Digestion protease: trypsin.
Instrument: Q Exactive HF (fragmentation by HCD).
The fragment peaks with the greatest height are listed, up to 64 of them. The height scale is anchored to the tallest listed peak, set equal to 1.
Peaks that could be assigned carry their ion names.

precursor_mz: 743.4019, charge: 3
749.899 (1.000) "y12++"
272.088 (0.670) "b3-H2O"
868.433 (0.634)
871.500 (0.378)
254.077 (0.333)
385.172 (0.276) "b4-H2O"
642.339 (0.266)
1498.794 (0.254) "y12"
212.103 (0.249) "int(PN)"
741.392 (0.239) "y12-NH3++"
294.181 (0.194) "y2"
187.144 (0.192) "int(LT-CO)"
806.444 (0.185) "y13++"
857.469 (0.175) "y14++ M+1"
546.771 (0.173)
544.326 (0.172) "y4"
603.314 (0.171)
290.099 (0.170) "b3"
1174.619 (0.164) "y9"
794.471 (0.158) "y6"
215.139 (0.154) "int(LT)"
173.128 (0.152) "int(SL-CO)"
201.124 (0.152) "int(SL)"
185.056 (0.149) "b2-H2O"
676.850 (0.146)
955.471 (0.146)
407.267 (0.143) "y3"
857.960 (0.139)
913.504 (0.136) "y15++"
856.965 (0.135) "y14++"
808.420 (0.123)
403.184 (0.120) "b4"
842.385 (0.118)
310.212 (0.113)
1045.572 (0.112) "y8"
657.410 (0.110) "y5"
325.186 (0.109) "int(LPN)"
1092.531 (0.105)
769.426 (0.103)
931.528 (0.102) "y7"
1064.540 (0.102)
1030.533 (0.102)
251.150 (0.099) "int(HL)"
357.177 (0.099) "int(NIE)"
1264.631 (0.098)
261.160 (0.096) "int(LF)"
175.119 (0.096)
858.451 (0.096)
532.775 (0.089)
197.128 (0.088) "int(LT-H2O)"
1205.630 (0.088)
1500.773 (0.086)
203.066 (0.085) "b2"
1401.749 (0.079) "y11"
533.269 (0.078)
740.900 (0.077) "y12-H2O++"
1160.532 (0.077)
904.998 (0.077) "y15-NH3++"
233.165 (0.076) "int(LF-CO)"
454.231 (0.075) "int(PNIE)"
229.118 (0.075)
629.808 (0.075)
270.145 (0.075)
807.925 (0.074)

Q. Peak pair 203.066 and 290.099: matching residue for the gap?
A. Here the gap is 87.033, a match for serine (S) with its residue mass of 87.032.

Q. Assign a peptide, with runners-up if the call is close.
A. DSSLLTLPNIENHHLHLFK
Reliability: almost certain

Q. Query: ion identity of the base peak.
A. m/z 749.899 is due to y12++, that is, the last 12 residues (PNIENHHLHLFK), charge 2+.

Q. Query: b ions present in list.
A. b2, b3 and b4.

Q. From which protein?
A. Activating signal cointegrator 1 complex subunit 3 (ASCC3, Q8N3C0), residues 1958 to 1976.

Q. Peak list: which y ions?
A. y2, y3, y4, y5, y6, y7, y8, y9, y11, y12, y13, y14 and y15.